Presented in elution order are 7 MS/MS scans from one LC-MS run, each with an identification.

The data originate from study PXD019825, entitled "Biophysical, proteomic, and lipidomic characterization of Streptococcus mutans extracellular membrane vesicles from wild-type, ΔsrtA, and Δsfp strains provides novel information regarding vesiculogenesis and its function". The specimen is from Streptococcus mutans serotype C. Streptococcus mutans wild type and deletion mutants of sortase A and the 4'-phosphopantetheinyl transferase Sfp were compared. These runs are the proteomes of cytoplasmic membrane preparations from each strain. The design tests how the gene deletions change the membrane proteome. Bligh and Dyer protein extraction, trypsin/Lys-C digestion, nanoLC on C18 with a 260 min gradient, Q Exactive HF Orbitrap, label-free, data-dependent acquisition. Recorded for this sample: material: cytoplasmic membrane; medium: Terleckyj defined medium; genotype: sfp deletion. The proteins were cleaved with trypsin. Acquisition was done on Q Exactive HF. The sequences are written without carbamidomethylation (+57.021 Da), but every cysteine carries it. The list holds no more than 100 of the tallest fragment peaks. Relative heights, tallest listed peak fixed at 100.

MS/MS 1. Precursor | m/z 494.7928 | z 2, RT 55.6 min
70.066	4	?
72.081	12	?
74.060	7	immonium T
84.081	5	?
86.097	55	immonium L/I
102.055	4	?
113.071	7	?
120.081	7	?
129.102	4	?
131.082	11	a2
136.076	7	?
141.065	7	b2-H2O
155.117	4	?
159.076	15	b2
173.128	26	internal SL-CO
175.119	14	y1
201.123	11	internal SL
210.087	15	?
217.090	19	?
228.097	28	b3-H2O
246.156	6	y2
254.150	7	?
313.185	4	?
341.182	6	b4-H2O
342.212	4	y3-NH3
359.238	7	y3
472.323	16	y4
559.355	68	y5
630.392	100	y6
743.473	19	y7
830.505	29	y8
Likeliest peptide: GTSLASIIAR
Reliability: 99%
Also possible: n/a
Precursor mass error: -0.2 ppm | Bond coverage: 8 of 9 | Order not fixed by the main ion series: G1-T2

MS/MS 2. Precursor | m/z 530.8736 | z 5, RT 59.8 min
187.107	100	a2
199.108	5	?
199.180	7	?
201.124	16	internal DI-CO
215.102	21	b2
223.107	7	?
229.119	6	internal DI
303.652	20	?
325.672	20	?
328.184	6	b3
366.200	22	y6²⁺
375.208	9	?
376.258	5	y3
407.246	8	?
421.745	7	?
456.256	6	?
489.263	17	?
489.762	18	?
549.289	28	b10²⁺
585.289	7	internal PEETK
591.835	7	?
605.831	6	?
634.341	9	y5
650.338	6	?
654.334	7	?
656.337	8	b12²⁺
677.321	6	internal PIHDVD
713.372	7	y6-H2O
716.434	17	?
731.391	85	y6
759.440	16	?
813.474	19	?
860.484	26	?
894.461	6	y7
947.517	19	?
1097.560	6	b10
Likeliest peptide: DVLLGHPIHDVDIASSSYPEETKK
Reliability: 90%
Also possible: n/a
Precursor mass error: +1.1 ppm | Bond coverage: 8 of 23 | Order not fixed by the main ion series: D1-V2, L4-D10, V11-D12, I13-S17, T22-K24

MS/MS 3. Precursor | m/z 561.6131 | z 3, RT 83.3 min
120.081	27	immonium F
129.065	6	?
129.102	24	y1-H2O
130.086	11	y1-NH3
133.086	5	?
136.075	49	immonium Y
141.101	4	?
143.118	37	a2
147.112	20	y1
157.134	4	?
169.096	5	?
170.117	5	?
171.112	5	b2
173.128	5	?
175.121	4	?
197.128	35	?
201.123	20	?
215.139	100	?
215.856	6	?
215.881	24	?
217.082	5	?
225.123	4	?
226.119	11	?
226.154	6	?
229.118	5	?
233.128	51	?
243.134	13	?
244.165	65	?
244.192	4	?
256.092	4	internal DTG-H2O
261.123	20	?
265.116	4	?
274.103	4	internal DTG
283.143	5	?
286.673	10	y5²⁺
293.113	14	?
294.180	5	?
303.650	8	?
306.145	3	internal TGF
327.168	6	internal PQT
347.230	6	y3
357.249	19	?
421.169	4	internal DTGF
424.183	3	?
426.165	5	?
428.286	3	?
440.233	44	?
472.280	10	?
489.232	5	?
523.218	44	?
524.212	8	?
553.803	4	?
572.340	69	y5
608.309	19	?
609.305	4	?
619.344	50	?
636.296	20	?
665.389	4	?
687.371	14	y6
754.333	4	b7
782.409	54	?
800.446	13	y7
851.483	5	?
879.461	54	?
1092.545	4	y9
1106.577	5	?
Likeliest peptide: GLDTGFYELDPQTVK
Reliability: 99%
Also possible: n/a
Precursor mass error: -1.5 ppm | Bond coverage: 8 of 14 | Order not fixed by the main ion series: G1-L2, D3-F6, P11-Q12, T13-V14
Likely co-fragmented peptide: ELPYFDLPK/2 at m/z 561.30, with b2 243.134, y2 244.165, y3 357.249, y5 619.344, y6 782.409, y7 879.461

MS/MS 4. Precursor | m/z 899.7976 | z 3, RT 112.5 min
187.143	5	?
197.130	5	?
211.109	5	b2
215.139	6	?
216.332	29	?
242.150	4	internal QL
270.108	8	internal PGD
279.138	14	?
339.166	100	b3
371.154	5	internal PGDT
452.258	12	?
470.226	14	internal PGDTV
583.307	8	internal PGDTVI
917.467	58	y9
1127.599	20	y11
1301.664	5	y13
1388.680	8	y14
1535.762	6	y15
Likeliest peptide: [Gln->pyro-Glu]-QVQLQPGDTVIFSSSPIPGNTTSVNK
Reliability: 90%
Also possible: n/a
Precursor mass error: +1.9 ppm | Bond coverage: 7 of 25 | Order not fixed by the main ion series: Q1-V2, L4-I11, P16-I17, P18-K26

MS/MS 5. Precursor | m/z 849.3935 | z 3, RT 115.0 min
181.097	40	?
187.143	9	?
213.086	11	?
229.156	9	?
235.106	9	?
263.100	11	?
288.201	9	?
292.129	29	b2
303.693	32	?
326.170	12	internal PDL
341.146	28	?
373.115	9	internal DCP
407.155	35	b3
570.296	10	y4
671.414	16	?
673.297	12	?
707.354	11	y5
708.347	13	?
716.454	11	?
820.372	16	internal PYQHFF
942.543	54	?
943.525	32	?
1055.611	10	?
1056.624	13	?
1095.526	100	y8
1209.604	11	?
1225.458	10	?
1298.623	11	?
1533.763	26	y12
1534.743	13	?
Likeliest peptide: YQDFLADCPDLLPYQHFFEK
Reliability: 90%
Also possible: n/a
Precursor mass error: -1.5 ppm | Bond coverage: 6 of 19 | Order not fixed by the main ion series: Y1-Q2, F4-C8, P9-L12, P13-Q15, F17-K20

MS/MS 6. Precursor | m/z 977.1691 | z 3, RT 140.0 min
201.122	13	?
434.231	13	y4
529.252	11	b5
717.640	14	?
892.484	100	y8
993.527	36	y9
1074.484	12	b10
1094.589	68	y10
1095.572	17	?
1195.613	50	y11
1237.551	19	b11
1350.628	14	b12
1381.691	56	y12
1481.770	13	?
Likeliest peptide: DGKDILDTDTYIVVWTTTPFTITASR
Reliability: 90%
Also possible: n/a
Precursor mass error: +3.3 ppm | Bond coverage: 10 of 25 | Order not fixed by the main ion series: D1-I5, L6-T10, P19-I22, T23-R26

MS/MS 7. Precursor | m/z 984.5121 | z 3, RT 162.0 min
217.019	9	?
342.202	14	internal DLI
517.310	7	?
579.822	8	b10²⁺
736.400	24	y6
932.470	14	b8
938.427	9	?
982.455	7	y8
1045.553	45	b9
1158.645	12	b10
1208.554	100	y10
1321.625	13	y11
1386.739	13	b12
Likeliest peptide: ALEKDFDLILLDLMLPEMDGYEVIR
Reliability: 90%
Also possible: n/a
Precursor mass error: +2.5 ppm | Bond coverage: 8 of 24 | Order not fixed by the main ion series: A1-L8, L11-D12, L13-M14, P16-E17, M18-D19, G20-R25